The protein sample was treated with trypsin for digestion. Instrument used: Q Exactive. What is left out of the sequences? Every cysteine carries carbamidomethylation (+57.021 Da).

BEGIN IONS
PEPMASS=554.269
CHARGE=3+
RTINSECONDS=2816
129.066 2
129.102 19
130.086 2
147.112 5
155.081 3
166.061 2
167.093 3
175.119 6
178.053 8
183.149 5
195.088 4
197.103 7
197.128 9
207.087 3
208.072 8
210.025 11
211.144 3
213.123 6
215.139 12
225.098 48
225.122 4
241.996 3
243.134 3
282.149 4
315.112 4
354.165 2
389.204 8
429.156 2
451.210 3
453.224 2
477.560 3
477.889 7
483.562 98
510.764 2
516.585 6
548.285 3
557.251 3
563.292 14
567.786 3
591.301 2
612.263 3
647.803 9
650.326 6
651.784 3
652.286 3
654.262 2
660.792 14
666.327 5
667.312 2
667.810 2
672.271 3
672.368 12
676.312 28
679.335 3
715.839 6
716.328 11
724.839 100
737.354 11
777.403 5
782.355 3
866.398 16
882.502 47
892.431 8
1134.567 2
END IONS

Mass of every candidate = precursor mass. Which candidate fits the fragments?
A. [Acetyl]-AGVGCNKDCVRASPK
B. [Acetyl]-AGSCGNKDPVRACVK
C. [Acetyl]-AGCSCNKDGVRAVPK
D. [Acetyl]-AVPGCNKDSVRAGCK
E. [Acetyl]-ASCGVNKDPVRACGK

D, that is, [Acetyl]-AVPGCNKDSVRAGCK. Ion matches (b and y): 2 for A, 1 for B, 1 for C, 12 for D and 2 for E.

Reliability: very high, 99%
Peaks accounted for: {"129.102": "y1-H2O", "130.086": "y1-NH3", "147.112": "y1", "213.123": "b2", "315.112": "PGC internal", "389.204": "y7^2", "429.156": "PGCN internal", "451.210": "y12^3", "483.562": "y13^3", "510.764": "y9^2", "516.585": "y14^3", "557.251": "PGCNK internal", "567.786": "y10^2", "591.301": "y5", "647.803": "y11^2", "667.312": "y12-H2O^2", "667.810": "y12-H2O^2 iso1", "672.271": "PGCNKD internal", "676.312": "y12^2", "715.839": "y13-H2O^2", "716.328": "y13-NH3^2", "724.839": "y13^2", "777.403": "y7", "892.431": "y8", "1134.567": "y10"}